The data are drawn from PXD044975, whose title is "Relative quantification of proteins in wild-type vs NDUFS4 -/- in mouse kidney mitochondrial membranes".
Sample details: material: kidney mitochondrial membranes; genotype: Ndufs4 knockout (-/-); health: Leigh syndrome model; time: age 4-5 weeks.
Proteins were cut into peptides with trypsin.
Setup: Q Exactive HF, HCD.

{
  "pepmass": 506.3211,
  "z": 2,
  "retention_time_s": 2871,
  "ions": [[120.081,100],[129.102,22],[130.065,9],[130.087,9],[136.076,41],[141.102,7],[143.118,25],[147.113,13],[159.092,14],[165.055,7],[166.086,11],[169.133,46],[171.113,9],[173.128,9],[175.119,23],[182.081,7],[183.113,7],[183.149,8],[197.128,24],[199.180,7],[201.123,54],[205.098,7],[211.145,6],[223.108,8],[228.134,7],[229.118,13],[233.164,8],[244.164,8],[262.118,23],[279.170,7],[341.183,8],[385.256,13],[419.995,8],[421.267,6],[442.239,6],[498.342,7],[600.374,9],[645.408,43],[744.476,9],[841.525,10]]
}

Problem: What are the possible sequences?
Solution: AVPVFIPLR
Certainty: confident

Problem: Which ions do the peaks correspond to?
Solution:
120.081 imm(F)
645.408 y5
143.118 a2
175.119 y1
385.256 y3
841.525 y7
744.476 y6
171.113 b2
498.342 y4
421.267 y7^2